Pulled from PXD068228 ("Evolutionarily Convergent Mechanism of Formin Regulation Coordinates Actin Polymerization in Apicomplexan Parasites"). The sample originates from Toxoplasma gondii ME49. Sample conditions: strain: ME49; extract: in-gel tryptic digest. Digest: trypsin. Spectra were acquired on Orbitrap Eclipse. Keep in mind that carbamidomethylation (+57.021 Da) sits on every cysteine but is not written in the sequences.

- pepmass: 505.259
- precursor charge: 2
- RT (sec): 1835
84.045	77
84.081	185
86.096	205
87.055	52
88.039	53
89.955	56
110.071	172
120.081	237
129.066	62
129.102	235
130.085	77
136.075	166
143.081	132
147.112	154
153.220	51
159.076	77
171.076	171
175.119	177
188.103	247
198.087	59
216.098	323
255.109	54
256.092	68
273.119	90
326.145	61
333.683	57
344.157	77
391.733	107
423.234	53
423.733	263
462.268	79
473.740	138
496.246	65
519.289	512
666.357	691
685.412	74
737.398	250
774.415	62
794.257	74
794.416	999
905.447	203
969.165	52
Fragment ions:
  86.096 immonium L/I
  87.055 a1+
  120.081 immonium F
  129.066 int(GA)
  159.076 int(TG)
  175.119 y1+
  188.103 a2+
  198.087 b2-H2O+
  216.098 b2+
  255.109 b3-H2O+
  256.092 b3-NH3+
  273.119 b3+
  326.145 b4-H2O+
  333.683 y6++
  344.157 b4+
  462.268 y4+
  519.289 y5+
  666.357 y6+
  737.398 y7+
  794.416 y8+
First choice: NTGAFGSLSR (confident)
Modified residues: none
Monoisotopic mass: 1008.4989 Da
Share of listed intensity explained: 63%
Source protein: C6H2-type domain-containing protein (TGME49_294220, A0A125YZN7)
Protein's organism: Toxoplasma gondii
Stretches of unproven order: N1-T2, S7-S9